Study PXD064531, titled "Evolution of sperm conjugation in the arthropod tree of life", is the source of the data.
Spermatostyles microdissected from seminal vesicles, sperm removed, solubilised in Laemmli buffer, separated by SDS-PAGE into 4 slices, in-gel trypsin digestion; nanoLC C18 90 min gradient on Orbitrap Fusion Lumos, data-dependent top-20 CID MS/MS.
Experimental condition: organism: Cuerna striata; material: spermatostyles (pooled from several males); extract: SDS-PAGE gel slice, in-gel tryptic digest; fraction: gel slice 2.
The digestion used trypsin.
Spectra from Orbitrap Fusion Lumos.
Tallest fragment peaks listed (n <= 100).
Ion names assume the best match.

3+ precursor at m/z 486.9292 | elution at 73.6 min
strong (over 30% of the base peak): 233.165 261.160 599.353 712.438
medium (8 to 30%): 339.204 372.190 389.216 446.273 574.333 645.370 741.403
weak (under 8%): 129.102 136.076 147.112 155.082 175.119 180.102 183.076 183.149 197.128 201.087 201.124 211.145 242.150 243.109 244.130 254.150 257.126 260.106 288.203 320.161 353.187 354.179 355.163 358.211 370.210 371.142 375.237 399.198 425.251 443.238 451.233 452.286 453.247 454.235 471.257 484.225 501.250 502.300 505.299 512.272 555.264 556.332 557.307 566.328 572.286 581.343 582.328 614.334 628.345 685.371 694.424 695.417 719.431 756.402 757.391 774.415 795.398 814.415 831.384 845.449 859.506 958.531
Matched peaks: 175.119 y_1, 288.203 y_2, 375.237 y_3, 446.273 y_4, 574.333 y_5, 645.370 y_6, 774.415 y_7, 845.449 y_8, 958.531 y_9, 242.150 b_2, 370.210 b_3, 501.250 b_4, 614.334 b_5, 685.371 b_6, 814.415 b_7, 358.211 y_3-NH3, 557.307 y_5-NH3, 628.345 y_6-NH3, 756.402 y_7-H2O, 757.391 y_7-NH3, 471.257 y_9-NH3++, 353.187 b_3-NH3, 484.225 b_4-NH3
Call: LQQMLAEAQASLR [secure, 99%]
Mods: none
Formula: C61H107N19O20S
Intensity explained: 22%
Probable second peptide in the scan: LFLPIQNK (2+, m/z 486.80): 147.112 y_1, 261.160 b_2, 389.216 y_3, 502.300 y_4, 599.353 y_5, 712.438 b_6, 859.506 y_7